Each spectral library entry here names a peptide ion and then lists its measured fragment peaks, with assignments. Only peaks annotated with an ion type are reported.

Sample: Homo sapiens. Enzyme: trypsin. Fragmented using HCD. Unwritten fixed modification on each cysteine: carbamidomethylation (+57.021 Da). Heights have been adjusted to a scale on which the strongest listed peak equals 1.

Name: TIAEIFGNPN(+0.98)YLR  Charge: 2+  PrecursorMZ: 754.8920
-----
(120.081, 0.31) (immonium F),
(136.076, 0.13) (immonium Y),
(175.119, 0.09) (y1),
(187.144, 0.97) (a2),
(201.086, 0.28) (int(AE)),
(215.139, 0.59) (b2),
(243.135, 0.08) (int(EI)),
(286.176, 0.36) (b3),
(314.172, 0.10) (int(IAE)),
(387.225, 0.07) (a4),
(397.208, 0.08) (b4-H2O),
(415.219, 0.58) (b4),
(451.267, 0.55) (y3),
(528.302, 0.09) (b5),
(566.294, 0.09) (y4),
(663.344, 0.46) (y5),
(834.407, 0.60) (y7),
(981.474, 1.00) (y8),
(1094.563, 0.40) (y9),
(1294.629, 0.34) (y11)
-----
Match confidence: 99%

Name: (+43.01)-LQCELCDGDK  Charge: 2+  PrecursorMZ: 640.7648
-----
(101.071, 0.46) (immonium Q),
(102.055, 0.17) (immonium E),
(129.102, 1.00) (a1),
(130.086, 0.12) (y1-NH3),
(133.043, 0.13) (immonium C(cam)),
(147.113, 0.26) (y1),
(157.097, 0.34) (b1),
(257.160, 0.04) (a2),
(268.129, 0.09) (b2-NH3),
(285.156, 0.17) (b2),
(289.097, 0.03) (y5-NH3 2+),
(319.161, 0.23) (y3),
(434.190, 0.16) (y4),
(498.690, 0.05) (y8 2+),
(553.716, 0.47) (y9-H2O 2+),
(562.717, 0.07) (y9 2+),
(594.218, 0.40) (y5),
(707.303, 0.34) (y6),
(818.334, 0.04) (y7-H2O),
(819.324, 0.03) (y7-NH3),
(836.347, 0.27) (y7),
(996.373, 0.74) (y8),
(1107.399, 0.10) (y9-NH3),
(1124.426, 0.09) (y9)
-----
Match confidence: 99%

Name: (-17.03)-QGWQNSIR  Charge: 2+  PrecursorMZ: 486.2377
-----
(101.071, 0.12) (immonium Q),
(158.092, 0.03) (y1-NH3),
(159.092, 0.84) (immonium W),
(169.061, 0.07) (b2),
(173.128, 0.02) (int(SI-CO)),
(175.119, 0.39) (y1),
(201.124, 0.02) (int(SI)),
(202.083, 0.02) (int(NS)),
(216.113, 0.02) (int(GW-CO)),
(243.109, 0.03) (int(QN)),
(244.108, 0.05) (int(GW)),
(288.203, 0.15) (y2),
(300.167, 0.10) (y5-H2O 2+),
(300.659, 0.02) (y5-NH3 2+),
(309.172, 0.05) (y5 2+),
(315.146, 0.10) (int(WQ)),
(327.145, 0.29) (a3),
(337.130, 0.05) (b3-H2O),
(355.140, 0.35) (b3),
(372.167, 0.18) (int(GWQ)),
(375.235, 0.42) (y3),
(393.698, 0.10) (y6-NH3 2+),
(402.212, 0.05) (y6 2+),
(471.269, 0.02) (y4-H2O),
(472.251, 0.18) (y4-NH3),
(477.727, 0.07) (precursor-NH3 2+),
(483.199, 0.07) (b4),
(489.278, 1.00) (y4),
(580.214, 0.02) (b5-NH3),
(597.243, 0.04) (b5),
(599.328, 0.01) (y5-H2O),
(600.310, 0.41) (y5-NH3),
(617.337, 0.39) (y5),
(666.265, 0.03) (b6-H2O),
(684.274, 0.03) (b6),
(803.415, 0.02) (y6)
-----
Match confidence: 99%